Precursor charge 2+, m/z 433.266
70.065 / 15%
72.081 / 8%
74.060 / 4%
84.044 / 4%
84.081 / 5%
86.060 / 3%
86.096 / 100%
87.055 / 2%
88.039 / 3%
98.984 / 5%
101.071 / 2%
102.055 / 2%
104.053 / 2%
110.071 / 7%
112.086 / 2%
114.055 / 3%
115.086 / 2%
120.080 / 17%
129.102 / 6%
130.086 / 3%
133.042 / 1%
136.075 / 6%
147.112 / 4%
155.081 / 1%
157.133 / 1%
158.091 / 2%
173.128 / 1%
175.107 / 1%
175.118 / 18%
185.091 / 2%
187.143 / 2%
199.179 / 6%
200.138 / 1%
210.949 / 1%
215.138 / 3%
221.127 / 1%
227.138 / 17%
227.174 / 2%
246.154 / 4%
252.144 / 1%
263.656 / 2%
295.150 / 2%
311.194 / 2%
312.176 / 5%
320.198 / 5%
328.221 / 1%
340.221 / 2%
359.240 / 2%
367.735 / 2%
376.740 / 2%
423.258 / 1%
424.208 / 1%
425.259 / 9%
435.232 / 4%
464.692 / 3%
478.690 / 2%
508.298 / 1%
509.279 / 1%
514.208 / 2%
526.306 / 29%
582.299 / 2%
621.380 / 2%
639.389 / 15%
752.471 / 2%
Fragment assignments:
175.118: y1
312.176: y2
425.259: y3
526.306: y4
263.656: y4 2+
639.389: y5
320.198: y5 2+
752.471: y6
376.740: y6 2+
114.055: b1
227.138: b2
340.221: b3
158.091: y1-NH3
295.150: y2-NH3
508.298: y4-H2O
509.279: y4-NH3
621.380: y5-H2O
311.194: y5-H2O 2+
367.735: y6-H2O 2+
423.258: b4-H2O
86.060: a1
187.143: int LT-CO
199.179: int LL-CO
215.138: int LT
227.174: int LL
328.221: int LLT
74.060: imm T
86.096: imm L/I
110.071: imm H
112.086: imm R-NH3
Peptide call: [+42.0106]-ALLTLHR
Posterior probability: 99%
Modified residues: acetylation on the N-terminus
Formula: C39H68N12O10
Matched intensity: 68%
Backbone bonds with an ion: 6 of 6
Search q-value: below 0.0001
Protein match: protein-serine/threonine phosphatase (SSH3, A0A671WYH6)
Location: 2-8
Neutral mass: 864.517 Da

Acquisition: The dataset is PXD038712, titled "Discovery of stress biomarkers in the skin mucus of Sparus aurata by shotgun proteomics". Species sampled: Sparus aurata. Proteins were digested with trypsin. The peptides were measured on Q Exactive.